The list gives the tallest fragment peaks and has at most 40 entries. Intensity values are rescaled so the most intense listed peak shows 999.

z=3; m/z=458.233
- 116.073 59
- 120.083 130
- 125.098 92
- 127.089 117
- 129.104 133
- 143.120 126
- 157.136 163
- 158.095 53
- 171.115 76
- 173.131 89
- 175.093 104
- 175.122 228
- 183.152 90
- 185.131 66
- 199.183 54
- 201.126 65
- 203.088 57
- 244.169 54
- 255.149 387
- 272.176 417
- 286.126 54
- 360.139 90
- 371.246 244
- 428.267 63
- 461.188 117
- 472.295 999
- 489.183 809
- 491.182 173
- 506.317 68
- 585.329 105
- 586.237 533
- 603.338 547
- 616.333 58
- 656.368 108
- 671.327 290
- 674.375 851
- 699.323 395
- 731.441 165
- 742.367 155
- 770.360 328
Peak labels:
y1	175.122
y2	272.176
y3	371.246
y4	472.295
y5	603.338
y6	674.375
y1-NH3	158.095
y2-NH3	255.149
y5-H2O	585.329
y6-H2O	656.368
internal IA-CO	157.136
internal TV-CO	173.131
internal AM-CO	175.093
internal IA	185.131
internal TV	201.126
internal AM	203.088
Call: (carb)-RC(cam)EPIAMTVPR (confidence 0.90)
Mods: carbamylation on the N-terminus and carbamidomethylation on C2 | Formula: C56H97N19O17S2 | Matched intensity: 51% | Bonds covered: 6 of 10 | Stretches of unproven order: R1-I5

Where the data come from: The sample comes from Homo sapiens. Digestion of the proteins employed trypsin. The fragments were produced by HCD.